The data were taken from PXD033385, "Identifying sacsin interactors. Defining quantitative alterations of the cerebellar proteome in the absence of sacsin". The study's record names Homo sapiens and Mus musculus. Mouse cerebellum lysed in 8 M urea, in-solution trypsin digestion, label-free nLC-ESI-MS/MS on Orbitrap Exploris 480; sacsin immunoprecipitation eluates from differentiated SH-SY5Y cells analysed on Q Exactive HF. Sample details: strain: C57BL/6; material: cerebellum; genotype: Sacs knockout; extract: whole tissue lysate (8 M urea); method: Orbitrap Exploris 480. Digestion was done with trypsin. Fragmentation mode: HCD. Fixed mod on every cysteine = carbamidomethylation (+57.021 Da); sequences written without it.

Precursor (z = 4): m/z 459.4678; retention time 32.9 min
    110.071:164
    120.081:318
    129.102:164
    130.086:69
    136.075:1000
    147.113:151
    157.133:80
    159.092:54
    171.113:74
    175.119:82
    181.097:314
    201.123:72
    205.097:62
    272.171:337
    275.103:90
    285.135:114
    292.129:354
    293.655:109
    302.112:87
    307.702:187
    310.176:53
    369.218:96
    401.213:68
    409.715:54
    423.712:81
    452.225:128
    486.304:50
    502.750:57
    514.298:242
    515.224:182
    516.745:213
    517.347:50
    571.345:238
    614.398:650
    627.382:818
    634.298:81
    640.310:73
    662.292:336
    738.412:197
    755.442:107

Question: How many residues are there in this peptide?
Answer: The peptide has 15 residues.

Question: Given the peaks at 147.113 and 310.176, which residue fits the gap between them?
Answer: The difference is 163.063, which corresponds to tyrosine (Y), residue mass 163.063.

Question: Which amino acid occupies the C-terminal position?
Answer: Lysine, i.e. K.

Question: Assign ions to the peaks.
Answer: [(147.113, "y1"), (310.176, "y2"), (640.310, "y5"), (293.655, "b5²⁺"), (423.712, "b7²⁺"), (452.225, "b8²⁺"), (516.745, "b9²⁺"), (129.102, "y1-H2O"), (130.086, "y1-NH3"), (136.075, "immonium Y"), (159.092, "immonium W")]

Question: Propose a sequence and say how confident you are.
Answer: RRDSAPYGEYGSWYK (99%)

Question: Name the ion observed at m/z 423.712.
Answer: For m/z 423.712, the assignment is b7²⁺: the first 7 residues (RRDSAPY), charge 2+.